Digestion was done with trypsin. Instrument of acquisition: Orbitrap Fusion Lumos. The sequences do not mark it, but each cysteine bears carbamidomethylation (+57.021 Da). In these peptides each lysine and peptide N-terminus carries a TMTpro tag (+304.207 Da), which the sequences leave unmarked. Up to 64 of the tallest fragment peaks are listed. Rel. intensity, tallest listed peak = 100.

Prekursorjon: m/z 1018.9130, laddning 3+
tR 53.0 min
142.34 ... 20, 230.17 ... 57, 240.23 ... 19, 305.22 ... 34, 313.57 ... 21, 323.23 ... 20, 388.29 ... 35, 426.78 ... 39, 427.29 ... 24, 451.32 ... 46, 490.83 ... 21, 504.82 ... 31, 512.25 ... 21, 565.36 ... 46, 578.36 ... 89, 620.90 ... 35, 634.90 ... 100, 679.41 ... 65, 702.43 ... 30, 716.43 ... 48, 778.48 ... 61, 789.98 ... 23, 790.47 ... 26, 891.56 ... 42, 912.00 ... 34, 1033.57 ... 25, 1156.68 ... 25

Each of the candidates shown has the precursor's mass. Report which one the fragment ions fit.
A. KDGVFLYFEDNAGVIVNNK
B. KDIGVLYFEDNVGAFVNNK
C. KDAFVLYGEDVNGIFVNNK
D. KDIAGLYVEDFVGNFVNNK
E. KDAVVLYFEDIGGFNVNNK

A

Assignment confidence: 0.99
Fragment assignments:
whole tag	305.22
b2^2	426.78
y1	451.32
b4^2	504.82
y2	565.36
b5^2	578.36
b6^2	634.90
y3	679.41
b7^2	716.43
y4	778.48
y5	891.56
b10^2	912.00